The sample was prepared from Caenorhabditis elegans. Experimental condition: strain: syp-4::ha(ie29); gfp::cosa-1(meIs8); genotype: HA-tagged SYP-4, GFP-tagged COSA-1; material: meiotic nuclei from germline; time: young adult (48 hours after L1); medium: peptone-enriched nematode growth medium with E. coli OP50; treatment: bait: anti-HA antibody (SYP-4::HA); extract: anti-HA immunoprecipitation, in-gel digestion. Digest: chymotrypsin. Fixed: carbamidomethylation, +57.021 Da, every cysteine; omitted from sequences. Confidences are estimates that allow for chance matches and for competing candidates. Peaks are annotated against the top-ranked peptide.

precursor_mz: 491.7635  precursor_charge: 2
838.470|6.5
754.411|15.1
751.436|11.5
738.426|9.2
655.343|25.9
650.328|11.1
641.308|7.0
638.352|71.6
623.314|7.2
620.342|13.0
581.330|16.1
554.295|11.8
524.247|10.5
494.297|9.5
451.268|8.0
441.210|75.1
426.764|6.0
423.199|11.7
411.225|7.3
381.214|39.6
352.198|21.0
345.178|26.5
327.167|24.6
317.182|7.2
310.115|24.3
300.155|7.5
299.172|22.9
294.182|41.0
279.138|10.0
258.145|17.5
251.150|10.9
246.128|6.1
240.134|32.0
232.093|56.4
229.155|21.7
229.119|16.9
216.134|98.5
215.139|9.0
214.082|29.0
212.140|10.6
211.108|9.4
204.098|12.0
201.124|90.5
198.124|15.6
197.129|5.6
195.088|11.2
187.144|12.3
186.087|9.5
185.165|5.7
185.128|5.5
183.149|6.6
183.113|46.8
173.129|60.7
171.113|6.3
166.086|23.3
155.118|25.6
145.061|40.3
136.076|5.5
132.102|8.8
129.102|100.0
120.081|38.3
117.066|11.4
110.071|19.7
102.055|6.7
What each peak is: {"y6": 638.35, "b3": 232.09, "y2": 294.18, "b2": 145.06, "y3": 381.21, "imm(F)": 120.08, "int(GSI-H2O)": 240.13, "b3-H2O": 214.08, "b4": 345.18, "b4-H2O": 327.17, "y1": 166.09, "int(GSI)": 258.15, "y5": 581.33, "y6-H2O": 620.34, "a3": 204.10, "y7": 751.44, "a2": 117.07, "y4": 494.30, "y8-NH3++": 411.23, "a4": 317.18, "y8": 838.47}
Peptide call: SGSIGSISKF
Posterior probability: 99%
Modified residues: none | Elemental formula: C43H71N11O15 | Theoretical neutral mass: 981.5131 Da | Precursor mass error: -0.7 ppm | Explained intensity: 37% | Organism: Caenorhabditis elegans | Precursor neutral mass: 981.512 Da